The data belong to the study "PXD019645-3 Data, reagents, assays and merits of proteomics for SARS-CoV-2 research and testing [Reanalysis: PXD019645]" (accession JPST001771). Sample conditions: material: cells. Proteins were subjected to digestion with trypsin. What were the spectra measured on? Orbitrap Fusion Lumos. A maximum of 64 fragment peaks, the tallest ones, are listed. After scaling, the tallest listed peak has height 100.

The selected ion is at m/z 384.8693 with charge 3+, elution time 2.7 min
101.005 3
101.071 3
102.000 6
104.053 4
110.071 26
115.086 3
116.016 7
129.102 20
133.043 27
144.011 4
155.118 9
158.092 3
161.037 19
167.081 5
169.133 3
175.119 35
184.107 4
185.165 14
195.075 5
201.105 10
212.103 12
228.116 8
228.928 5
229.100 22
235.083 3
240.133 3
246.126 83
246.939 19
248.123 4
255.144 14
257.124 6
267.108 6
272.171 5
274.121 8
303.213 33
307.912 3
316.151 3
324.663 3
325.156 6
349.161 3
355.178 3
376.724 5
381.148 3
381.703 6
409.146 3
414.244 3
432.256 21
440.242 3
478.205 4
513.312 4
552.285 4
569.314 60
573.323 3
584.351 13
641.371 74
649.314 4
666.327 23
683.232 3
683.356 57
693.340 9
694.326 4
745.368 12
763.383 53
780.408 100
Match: C(+57.02)IVPNHEKR
Posterior probability: 99%
Modified residues: carbamidomethylation on C1
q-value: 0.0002
Annotation: 175.119 -> y1; 303.213 -> y2; 432.256 -> y3; 569.314 -> y4; 683.356 -> y5; 780.408 -> y6; 440.242 -> y7²⁺; 274.121 -> b2; 158.092 -> y1-NH3; 414.244 -> y3-H2O; 552.285 -> y4-NH3; 666.327 -> y5-NH3; 763.383 -> y6-NH3; 381.703 -> y6-H2O²⁺; 355.178 -> b3-H2O; 133.043 -> a1; 246.126 -> a2; 184.107 -> int PN-CO; 212.103 -> int PN; 267.108 -> int HE; 349.161 -> int PNH; 381.148 -> int NHE; 478.205 -> int PNHE; 110.071 -> immonium H